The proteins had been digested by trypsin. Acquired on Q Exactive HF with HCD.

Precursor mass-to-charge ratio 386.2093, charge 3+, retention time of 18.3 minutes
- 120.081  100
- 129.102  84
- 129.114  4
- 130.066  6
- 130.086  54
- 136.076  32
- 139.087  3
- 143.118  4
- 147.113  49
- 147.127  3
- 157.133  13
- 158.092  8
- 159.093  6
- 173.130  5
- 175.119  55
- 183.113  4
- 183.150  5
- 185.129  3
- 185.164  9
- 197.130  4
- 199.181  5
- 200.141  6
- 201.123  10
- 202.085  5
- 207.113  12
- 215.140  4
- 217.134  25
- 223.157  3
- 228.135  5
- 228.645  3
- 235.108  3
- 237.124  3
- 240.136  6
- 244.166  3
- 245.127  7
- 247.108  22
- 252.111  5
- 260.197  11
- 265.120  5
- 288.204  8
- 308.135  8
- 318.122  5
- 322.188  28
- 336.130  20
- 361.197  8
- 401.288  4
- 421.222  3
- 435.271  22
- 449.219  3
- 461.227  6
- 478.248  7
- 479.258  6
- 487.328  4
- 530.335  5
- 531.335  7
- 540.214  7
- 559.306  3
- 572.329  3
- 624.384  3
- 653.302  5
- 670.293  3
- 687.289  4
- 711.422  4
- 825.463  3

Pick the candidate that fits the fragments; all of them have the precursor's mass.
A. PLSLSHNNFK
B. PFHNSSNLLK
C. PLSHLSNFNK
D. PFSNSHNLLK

It's D: PFSNSHNLLK.

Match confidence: secure
Labelled peaks:
y1 147.113
y2 260.197
y4 487.328
y4++ 244.166
y5 624.384
y6 711.422
y7 825.463
b2 245.127
b6 670.293
b8++ 449.219
y1-H2O 129.102
y1-NH3 130.086
a2 217.134
immonium F 120.081